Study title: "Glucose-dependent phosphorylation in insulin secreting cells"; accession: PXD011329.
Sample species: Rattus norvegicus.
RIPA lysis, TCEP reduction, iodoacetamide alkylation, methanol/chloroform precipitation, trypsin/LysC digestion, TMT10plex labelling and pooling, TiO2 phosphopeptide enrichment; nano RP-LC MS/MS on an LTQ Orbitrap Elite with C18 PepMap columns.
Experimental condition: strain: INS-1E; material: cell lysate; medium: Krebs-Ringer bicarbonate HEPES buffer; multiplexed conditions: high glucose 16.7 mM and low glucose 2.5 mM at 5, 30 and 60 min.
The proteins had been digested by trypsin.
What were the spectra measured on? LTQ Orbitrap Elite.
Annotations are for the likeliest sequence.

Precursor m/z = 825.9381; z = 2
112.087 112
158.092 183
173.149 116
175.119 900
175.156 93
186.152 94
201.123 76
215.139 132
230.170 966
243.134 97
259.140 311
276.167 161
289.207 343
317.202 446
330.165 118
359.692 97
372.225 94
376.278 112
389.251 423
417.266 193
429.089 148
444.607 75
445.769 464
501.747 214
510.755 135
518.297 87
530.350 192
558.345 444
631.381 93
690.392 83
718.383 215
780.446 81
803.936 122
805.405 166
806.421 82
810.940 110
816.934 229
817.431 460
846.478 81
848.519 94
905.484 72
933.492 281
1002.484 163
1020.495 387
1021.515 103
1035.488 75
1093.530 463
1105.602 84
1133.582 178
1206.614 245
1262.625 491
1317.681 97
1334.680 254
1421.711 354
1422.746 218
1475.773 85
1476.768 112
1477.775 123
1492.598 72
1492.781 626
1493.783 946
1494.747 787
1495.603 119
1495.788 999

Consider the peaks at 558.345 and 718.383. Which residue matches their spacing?
The two peaks differ by 160.038; this matches cysteine (C) with carbamidomethylation, residue mass 160.031.

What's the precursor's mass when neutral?
Using (m/z − 1.00728) × 2, the mass is 1649.862 Da.

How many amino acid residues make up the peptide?
Number of residues: 12.

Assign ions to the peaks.
175.119: y(1) +R | 276.167: y(2) +T | 389.251: y(3) +I | 518.297: y(4) +E | 631.381: y(5) +L | 846.478: y(7) +QS | 933.492: y(8) +S | 1093.530: y(9) +C(+57.02) | 1206.614: y(10) +L | 1334.680: y(11) +Q | 317.202: b(1) +(+229.16)-S | 558.345: b(3) +QL | 718.383: b(4) +C(+57.02) | 805.405: b(5) +S | 1020.495: b(7) +QS | 1133.582: b(8) +L | 1262.625: b(9) +E | 1476.768: b(11) +IT | 158.092: y(1)-NH3 | 259.140: y(2)-NH3 | 372.225: y(3)-NH3 | 1002.484: b(7)-H2O | 289.207: a(1) | 417.266: a(2) | 530.350: a(3) | 816.934: precursor-H2O 2+ | 817.431: precursor-NH3 2+ | 201.123: int. SL | 215.139: int. IT | 243.134: int. LE | 330.165: int. SLE | 112.087: R-NH3 immonium | 230.170: cleaved tag | 1477.775: b(11) isotope

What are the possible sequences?
(+229.16)-SQLC(+57.02)SQSLEITR (prob. 99%)